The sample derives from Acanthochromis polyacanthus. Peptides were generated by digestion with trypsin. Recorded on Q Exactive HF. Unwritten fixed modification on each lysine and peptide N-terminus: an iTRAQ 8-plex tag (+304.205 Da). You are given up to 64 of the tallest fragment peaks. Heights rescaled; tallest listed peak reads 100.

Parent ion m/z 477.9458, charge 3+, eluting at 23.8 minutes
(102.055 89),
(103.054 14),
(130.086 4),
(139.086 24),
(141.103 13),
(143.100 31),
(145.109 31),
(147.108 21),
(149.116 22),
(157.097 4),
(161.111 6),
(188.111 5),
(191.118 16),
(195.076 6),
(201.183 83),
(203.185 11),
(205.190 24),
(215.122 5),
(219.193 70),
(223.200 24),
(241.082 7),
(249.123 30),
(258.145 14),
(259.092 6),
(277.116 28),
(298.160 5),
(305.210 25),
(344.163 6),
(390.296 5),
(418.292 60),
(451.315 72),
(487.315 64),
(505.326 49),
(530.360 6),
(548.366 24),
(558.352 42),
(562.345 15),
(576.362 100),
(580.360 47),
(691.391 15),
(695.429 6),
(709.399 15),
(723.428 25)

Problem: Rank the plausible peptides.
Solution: SLAFEEK (very likely) / LSAFEEK (long shot)
These differ by one swap of neighbours.

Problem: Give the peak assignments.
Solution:
- imm. E, 102.055
- internal EE-H2O, 241.082
- internal FE-CO, 249.123
- internal EE, 259.092
- internal FE, 277.116
- whole tag, 305.210
- y1, 451.315
- b2-H2O, 487.315
- b2, 505.326
- a3, 548.366
- b3-H2O, 558.352
- y2-H2O, 562.345
- b3, 576.362
- y2, 580.360
- y3-H2O, 691.391
- y3, 709.399
- b4, 723.428